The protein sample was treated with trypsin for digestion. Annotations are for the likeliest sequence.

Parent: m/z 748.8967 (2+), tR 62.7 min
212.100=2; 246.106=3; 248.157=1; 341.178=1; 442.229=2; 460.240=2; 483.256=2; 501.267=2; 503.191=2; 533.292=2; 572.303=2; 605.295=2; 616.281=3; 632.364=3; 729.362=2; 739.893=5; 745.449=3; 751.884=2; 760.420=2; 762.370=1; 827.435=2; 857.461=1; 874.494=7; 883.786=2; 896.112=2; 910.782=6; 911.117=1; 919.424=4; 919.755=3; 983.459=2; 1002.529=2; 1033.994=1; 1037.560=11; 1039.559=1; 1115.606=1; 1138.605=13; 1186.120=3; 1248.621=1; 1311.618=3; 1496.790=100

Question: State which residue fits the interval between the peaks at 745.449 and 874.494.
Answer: With a residue mass of 129.043, glutamate (E) matches the gap of 129.045.

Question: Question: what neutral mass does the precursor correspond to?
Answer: Multiplying (m/z − 1.00728) by 2 gives a neutral mass of 1495.779 Da.

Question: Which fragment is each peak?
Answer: y2 +TK at 248.157, y5 +DAV at 533.292, y6 +V at 632.364, y7 +I at 745.449, y8 +E at 874.494, y9 +Y at 1037.560, y10 +T at 1138.605, b3 +SGT at 246.106, b5 +LT at 460.240, y8-NH3 at 857.461, b4-H2O at 341.178, b5-H2O at 442.229, b6-H2O at 605.295, parent-H2O++ at 739.893, parent at 1496.790

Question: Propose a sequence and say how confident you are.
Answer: SGTLTYEIVDAVTK, confident, 99%